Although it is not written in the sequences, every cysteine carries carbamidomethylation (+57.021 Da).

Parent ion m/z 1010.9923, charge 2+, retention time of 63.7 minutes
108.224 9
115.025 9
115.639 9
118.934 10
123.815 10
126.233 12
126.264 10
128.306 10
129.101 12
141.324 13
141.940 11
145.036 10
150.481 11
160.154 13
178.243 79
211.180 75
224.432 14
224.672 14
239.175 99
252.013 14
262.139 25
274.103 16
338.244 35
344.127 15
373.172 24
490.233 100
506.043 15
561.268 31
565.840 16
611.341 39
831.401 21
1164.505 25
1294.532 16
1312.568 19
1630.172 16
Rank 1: (+26)-IVVTDGVFSMDGNVAPMDK
Assignment confidence: 0.40
Precursor neutral mass: 2019.970 Da
Labelled peaks:
490.233,y4
239.175,b2
211.180,a2
611.341,b6
338.244,b3
561.268,y5
262.139,y2
1164.505,y11
373.172,VTDG internal
831.401,y8
274.103,TDG internal
1294.532,y12-NH3
344.127,PMD internal
129.101,y1-H2O

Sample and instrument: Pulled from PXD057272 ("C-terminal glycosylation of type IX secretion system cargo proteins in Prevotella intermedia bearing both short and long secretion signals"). Sample from Prevotella intermedia ATCC 25611 = DSM 20706. Sample details: strain: ATCC 25611; medium: brain-heart infusion and tryptic soy broth with hemin, vitamin K and cysteine; time: 24 h growth. Enzyme: trypsin. Instrument for these spectra: Orbitrap Fusion Lumos.